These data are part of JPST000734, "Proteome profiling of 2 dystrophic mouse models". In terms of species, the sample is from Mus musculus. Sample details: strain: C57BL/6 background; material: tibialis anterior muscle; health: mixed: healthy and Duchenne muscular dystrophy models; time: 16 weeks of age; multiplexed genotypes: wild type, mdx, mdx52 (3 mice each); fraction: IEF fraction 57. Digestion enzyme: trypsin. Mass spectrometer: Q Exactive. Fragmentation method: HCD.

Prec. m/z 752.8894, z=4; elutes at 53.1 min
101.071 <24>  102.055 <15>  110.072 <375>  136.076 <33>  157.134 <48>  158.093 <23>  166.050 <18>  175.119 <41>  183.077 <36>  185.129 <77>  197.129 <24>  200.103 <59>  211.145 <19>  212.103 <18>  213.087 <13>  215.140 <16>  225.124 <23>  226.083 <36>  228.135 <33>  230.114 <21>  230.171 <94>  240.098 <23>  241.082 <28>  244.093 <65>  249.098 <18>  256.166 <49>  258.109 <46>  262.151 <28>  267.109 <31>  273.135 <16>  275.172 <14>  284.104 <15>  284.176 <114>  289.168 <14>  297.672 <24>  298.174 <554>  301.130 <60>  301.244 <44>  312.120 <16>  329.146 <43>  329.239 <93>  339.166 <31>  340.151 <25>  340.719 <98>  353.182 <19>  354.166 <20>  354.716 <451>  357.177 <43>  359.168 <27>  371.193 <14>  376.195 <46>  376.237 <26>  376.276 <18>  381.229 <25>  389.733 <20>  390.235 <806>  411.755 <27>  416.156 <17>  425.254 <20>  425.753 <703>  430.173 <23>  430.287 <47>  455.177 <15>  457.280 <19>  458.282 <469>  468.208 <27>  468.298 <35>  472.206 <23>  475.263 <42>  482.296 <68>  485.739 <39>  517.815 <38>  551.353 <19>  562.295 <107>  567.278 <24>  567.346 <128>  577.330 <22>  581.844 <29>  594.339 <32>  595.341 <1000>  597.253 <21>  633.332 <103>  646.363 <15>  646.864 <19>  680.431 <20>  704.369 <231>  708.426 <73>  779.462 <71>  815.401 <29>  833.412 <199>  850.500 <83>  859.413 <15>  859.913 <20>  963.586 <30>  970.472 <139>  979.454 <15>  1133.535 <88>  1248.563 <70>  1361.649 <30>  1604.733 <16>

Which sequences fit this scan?
[+229.1629]-VEHIAALAQELNELDYHEAASVNSR (near certain, 99%)

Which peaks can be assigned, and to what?
175.119  y1
262.151  y2
376.195  y3
475.263  y4
562.295  y5
633.332  y6
704.369  y7
833.412  y8
970.472  y9
485.739  y9++
1133.535  y10
1248.563  y11
1361.649  y12
1604.733  y14
859.413  y15++
329.239  b1
458.282  b2
595.341  b3
298.174  b3++
708.426  b4
354.716  b4++
779.462  b5
390.235  b5++
850.500  b6
425.753  b6++
963.586  b7
482.296  b7++
517.815  b8++
581.844  b9++
646.363  b10++
158.093  y1-NH3
359.168  y3-NH3
273.135  y5-NH3++
815.401  y8-H2O
979.454  y17-NH3++
577.330  b3-H2O
289.168  b3-H2O++
381.229  b5-H2O++
301.244  a1
430.287  a2
567.346  a3
680.431  a4
157.134  internal IA-CO
185.129  internal IA
200.103  internal AQ
212.103  internal AAS-H2O
226.083  internal NE-H2O
228.135  internal LN
230.114  internal AAS
240.098  internal QE-H2O
244.093  internal NE
249.098  internal EH-H2O
256.166  internal IAA
258.109  internal QE
267.109  internal EH
301.130  internal YH
329.146  internal AQE
339.166  internal ELN-H2O
353.182  internal QEL-H2O
357.177  internal ELN
371.193  internal QEL
416.156  internal DYH
430.173  internal YHE
472.206  internal NELD
101.071  imm(Q)
102.055  imm(E)
110.072  imm(H)
136.076  imm(Y)
230.171  cleaved tag
646.864  b10++ M+1
859.913  y15++ M+1